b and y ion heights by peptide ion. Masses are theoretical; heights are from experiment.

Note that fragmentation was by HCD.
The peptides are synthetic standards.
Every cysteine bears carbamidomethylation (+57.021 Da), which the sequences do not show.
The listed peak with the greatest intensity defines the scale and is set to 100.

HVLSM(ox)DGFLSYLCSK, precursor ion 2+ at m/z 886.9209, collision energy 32
(147.113,8) [y1]
(234.145,18) [y2]
(237.135,100) [b2]
(350.219,17) [b3]
(378.671,1) [b7^2]
(394.175,41) [y3]
(437.251,4) [b4]
(452.205,2) [b8^2]
(507.260,23) [y4]
(509.257,2) [y8^2]
(584.286,2) [b5]
(670.323,16) [y5]
(699.313,8) [b6]
(756.334,2) [b7]
(757.355,28) [y6]
(870.439,13) [y7]
(903.403,12) [b8]
(1016.487,7) [b9]
(1017.507,7) [y8]
(1074.529,17) [y9]
(1103.519,6) [b10]
(1189.556,8) [y10]
(1266.582,5) [b11]
(1336.591,2) [y11]
(1379.666,2) [b12]
(1423.623,7) [y12]
(1536.707,13) [y13]

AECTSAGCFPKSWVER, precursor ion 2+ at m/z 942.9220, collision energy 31
(175.119,38) [y1]
(201.087,15) [b2]
(304.162,15) [y2]
(361.118,23) [b3]
(403.230,15) [y3]
(589.309,15) [y4]
(668.827,8) [y11^2]
(676.341,23) [y5]
(712.343,15) [y12^2]
(762.867,8) [y13^2]
(842.882,31) [y14^2]
(901.489,100) [y7]
(1048.557,31) [y8]
(1208.588,15) [y9]
(1265.609,77) [y10]
(1336.647,31) [y11]
(1423.679,38) [y12]
(1524.726,23) [y13]

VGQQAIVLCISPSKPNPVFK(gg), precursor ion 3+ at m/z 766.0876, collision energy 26
(157.097,10) [b2]
(261.156,70) [y1]
(285.156,34) [b3]
(408.224,100) [y2]
(413.214,20) [b4]
(484.251,27) [b5]
(507.293,3) [y3]
(564.314,20) [y9^2]
(597.336,24) [b6]
(604.345,19) [y4]
(607.830,14) [y10^2]
(664.372,4) [y11^2]
(696.404,14) [b7]
(741.411,1) [b14^2]
(744.387,14) [y12^2]
(800.929,17) [y13^2]
(809.488,9) [b8]
(815.441,10) [y6]
(846.959,2) [b16^2]
(850.464,22) [y14^2]
(907.006,20) [y15^2]
(942.524,21) [y16^2]
(943.536,13) [y7]
(945.019,2) [b18^2]
(969.519,7) [b9]
(1006.554,17) [y17^2]
(1018.554,1) [b19^2]
(1030.568,3) [y8]
(1070.583,4) [y18^2]
(1082.603,3) [b10]
(1099.094,8) [y19^2]
(1127.621,30) [y9]
(1169.635,2) [b11]
(1214.653,21) [y10]
(1327.737,6) [y11]
(1487.767,4) [y12]
(1600.852,2) [y13]

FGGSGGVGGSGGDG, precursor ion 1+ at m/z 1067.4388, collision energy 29
(191.066,3) [y2]
(205.097,2) [b2]
(248.088,4) [y3]
(262.119,4) [b3]
(305.109,11) [y4]
(349.151,6) [b4]
(392.141,16) [y5]
(406.172,7) [b5]
(449.163,20) [y6]
(463.194,22) [b6]
(506.184,100) [y7]
(562.262,51) [b7]
(605.253,36) [y8]
(619.283,14) [b8]
(662.274,32) [y9]
(676.305,14) [b9]
(719.295,34) [y10]
(763.337,14) [b10]
(806.328,11) [y11]
(820.358,8) [b11]
(863.349,21) [y12]
(877.380,7) [b12]
(920.370,11) [y13]
(992.407,20) [b13]

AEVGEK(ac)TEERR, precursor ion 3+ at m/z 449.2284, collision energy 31
(175.119,10) [y1]
(201.087,23) [b2]
(331.220,4) [y2]
(345.680,2) [y5^2]
(357.177,3) [b4]
(430.733,12) [y6^2]
(460.263,2) [y3]
(495.254,6) [y7^2]
(523.765,80) [y8^2]
(573.299,100) [y9^2]
(637.820,13) [y10^2]
(989.501,2) [y7]

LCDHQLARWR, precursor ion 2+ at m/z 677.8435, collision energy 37
(175.119,24) [y1]
(274.122,11) [b2]
(361.198,11) [y2]
(389.149,13) [b3]
(415.243,3) [y6^2]
(483.773,100) [y7^2]
(526.208,8) [b4]
(541.286,5) [y8^2]
(588.336,4) [y4]
(621.301,9) [y9^2]
(654.266,11) [b5]
(701.421,7) [y5]
(767.350,5) [b6]
(829.479,4) [y6]
(838.388,3) [b7]
(994.489,4) [b8]
(1180.568,2) [b9]

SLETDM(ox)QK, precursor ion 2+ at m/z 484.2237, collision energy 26
(147.113,4) [y1]
(201.123,42) [b2]
(275.171,4) [y2]
(330.166,6) [b3]
(422.207,7) [y3]
(440.708,3) [y7^2]
(537.234,9) [y4]
(638.281,43) [y5]
(767.324,100) [y6]

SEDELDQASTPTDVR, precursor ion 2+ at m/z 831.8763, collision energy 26
(175.119,10) [y1]
(217.082,14) [b2]
(274.187,40) [y2]
(332.109,21) [b3]
(389.214,5) [y3]
(461.151,40) [b4]
(490.262,2) [y4]
(574.235,19) [b5]
(587.315,100) [y5]
(601.804,1) [y11^2]
(666.326,1) [y12^2]
(688.362,41) [y6]
(689.262,14) [b6]
(775.394,91) [y7]
(817.321,10) [b7]
(846.432,68) [y8]
(888.358,20) [b8]
(974.490,38) [y9]
(1076.438,5) [b10]
(1089.517,71) [y10]
(1202.601,24) [y11]
(1331.644,4) [y12]
(1446.671,6) [y13]

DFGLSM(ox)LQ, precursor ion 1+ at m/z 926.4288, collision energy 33
(147.076,51) [y1]
(260.160,21) [y2]
(263.103,42) [b2]
(320.124,100) [b3]
(407.196,10) [y3]
(433.208,24) [b4]
(520.240,11) [b5]
(667.276,24) [b6]
(780.360,8) [b7]

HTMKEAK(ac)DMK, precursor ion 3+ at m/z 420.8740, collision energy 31
(147.113,58) [y1]
(239.114,40) [b2]
(278.153,100) [y2]
(282.147,2) [y4^2]
(314.150,8) [b5^2]
(349.668,2) [b6^2]
(370.154,7) [b3]
(393.180,16) [y3]
(434.721,8) [b7^2]
(446.234,5) [y7^2]
(492.234,40) [b8^2]
(498.249,3) [b4]
(511.754,7) [y8^2]
(557.755,5) [b9^2]
(562.278,8) [y9^2]
(563.286,19) [y4]
(634.323,30) [y5]
(698.329,5) [b6]
(763.365,23) [y6]
(868.435,2) [b7]
(891.460,10) [y7]
(983.461,2) [b8]

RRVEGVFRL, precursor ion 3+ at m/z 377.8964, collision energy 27
(132.102,50) [y1]
(271.164,50) [b4^2]
(349.209,50) [b6^2]
(422.743,50) [b7^2]
(435.271,100) [y3]
(591.361,75) [y5]